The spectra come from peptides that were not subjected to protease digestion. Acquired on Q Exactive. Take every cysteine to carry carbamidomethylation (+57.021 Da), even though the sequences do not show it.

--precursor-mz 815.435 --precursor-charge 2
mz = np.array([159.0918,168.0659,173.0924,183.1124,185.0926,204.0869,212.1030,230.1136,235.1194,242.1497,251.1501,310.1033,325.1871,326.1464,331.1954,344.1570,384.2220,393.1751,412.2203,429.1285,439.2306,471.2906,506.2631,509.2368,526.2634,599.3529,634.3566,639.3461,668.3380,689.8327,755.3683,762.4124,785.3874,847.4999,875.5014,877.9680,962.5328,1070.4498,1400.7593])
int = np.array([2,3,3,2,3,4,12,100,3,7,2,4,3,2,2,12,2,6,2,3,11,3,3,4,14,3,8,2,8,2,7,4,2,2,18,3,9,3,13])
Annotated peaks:
  230.11 y2
  875.50 b7
  1400.76 b12
  212.10 y2-H2O
  344.16 y3
  439.23 y4-H2O
  962.53 b8
  668.34 y6
  242.15 b2
  755.37 y7
  393.18 int. TQY
  762.41 b6
  325.19 int. PNL
  599.35 b5
  471.29 b4
  185.09 int. SP
  506.26 int. TQYI
  847.50 a7
  412.22 int. ISPN
  326.15 y3-H2O
Match: LQKTQYISPNLNPN
Match confidence: 99%
Mods: none | Calculated mass: 1628.8522 Da | Matched intensity: 77% | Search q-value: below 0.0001 | Source protein: Telomerase protein component 1 (Tep1, P97499) | Organism: Mus musculus | Measured neutral mass: 1628.855 Da